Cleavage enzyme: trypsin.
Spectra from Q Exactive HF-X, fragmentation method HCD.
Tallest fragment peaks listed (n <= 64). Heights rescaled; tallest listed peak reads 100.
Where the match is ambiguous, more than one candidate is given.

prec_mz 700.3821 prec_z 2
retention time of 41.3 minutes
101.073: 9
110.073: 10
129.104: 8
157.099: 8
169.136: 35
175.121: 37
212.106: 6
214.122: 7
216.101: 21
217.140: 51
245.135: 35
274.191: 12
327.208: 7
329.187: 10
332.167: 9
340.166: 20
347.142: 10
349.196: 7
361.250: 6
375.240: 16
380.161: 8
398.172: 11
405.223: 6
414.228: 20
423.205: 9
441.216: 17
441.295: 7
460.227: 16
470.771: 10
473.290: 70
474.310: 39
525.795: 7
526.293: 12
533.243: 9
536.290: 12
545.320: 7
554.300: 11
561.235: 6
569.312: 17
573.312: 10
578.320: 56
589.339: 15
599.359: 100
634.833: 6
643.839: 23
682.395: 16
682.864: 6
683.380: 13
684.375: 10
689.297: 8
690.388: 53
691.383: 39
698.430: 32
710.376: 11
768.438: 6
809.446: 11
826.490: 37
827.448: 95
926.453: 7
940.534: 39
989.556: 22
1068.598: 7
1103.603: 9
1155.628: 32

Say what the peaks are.
y1 = 175.121; y3 = 375.240; y4 = 474.310; y5 = 589.339; y6 = 690.388; y7 = 827.448; y7^2 = 414.228; y8 = 940.534; y8^2 = 470.771; y9 = 1068.598; y10 = 1155.628; y10^2 = 578.320; y11^2 = 643.839; b2 = 245.135; b3 = 332.167; b4 = 460.227; b5 = 573.312; b6 = 710.376; b8 = 926.453; y7-H2O^2 = 405.223; y9-H2O^2 = 525.795; y9-NH3^2 = 526.293; y10-H2O^2 = 569.312; y11-H2O^2 = 634.833; a2 = 217.140; a5 = 545.320; precursor-H2O^2 = 691.383; SQ internal = 216.101; SQL internal = 329.187; MSQ internal = 347.142; imm Q = 101.073; imm H = 110.073

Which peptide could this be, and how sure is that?
  LMSQLHTDVSLR (very strong, 99%)

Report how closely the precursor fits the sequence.
From the calculated m/z, 700.3717, an error of +14.8 ppm follows.